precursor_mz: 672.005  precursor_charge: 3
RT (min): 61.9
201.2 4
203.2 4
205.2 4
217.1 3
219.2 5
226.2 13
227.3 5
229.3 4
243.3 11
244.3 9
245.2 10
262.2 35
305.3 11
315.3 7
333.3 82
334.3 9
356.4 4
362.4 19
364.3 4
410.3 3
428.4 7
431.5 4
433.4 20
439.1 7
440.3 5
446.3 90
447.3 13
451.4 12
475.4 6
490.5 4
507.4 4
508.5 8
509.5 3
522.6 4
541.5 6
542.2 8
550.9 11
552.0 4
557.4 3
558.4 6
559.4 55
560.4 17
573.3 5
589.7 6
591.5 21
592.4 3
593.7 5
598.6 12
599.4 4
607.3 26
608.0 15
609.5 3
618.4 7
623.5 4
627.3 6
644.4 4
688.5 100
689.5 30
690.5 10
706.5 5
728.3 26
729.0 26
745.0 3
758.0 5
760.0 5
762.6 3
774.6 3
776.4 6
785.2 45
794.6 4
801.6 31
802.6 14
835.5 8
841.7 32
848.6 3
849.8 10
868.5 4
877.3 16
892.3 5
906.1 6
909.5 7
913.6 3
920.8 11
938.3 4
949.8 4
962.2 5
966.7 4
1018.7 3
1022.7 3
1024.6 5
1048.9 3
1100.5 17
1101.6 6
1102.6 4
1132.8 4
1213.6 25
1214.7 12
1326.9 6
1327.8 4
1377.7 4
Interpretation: [iTRAQ8plex]-GAGTDENC[Trioxidation]LIEILASR
Confidence in the match: probable, 90%
PTMs: an iTRAQ 8-plex tag on the N-terminus and trioxidation on C8
Elemental formula: C75[13C]7H140N23[15N]O32S
Theoretical neutral mass: 2012.9991 Da
Cleavages seen: 13 of 15
Neutral mass: 2012.993 Da
What each peak is: 688.5 is y6; 446.3 is y4; 333.3 is y3; 559.4 is y5; 785.2 is b12²⁺; 262.2 is y2; 841.7 is b13²⁺; 801.6 is y7; 689.5 is y6 isotope; 728.3 is b11²⁺; 607.3 is b9²⁺; 1213.6 is b9; 591.5 is b4; 433.4 is b2; 362.4 is b1; 560.4 is y5 isotope; 1100.5 is b8; 877.3 is b14²⁺; 802.6 is y7 isotope; 447.3 is y4 isotope; 1214.7 is b9 isotope; 598.6 is b9-H2O²⁺; 550.9 is b8²⁺; 920.8 is b15²⁺; 245.2 is y2-NH3; 835.5 is b6; 428.4 is y4-H2O; 315.3 is y3-H2O; 1101.6 is b8 isotope; 706.5 is b5; 592.4 is b4 isotope

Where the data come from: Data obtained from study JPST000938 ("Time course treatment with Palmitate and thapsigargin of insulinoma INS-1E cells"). Source organism: Rattus rattus. Rat INS-1E insulinoma cells were treated with palmitate or thapsigargin over a time course (0, 4, 16, 24 h) in biological duplicate, each set labelled with iTRAQ 8-plex. The study maps the beta-cell proteome response to lipotoxicity and ER stress. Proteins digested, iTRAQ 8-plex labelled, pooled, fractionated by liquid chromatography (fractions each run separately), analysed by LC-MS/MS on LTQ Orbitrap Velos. Recorded for this sample: material: INS-1E insulinoma cells; strain: INS-1E. enzyme=trypsin. Data were collected with CID fragmentation on LTQ Orbitrap Velos. Fragment masses are of low resolution, good to about 0.5 m/z.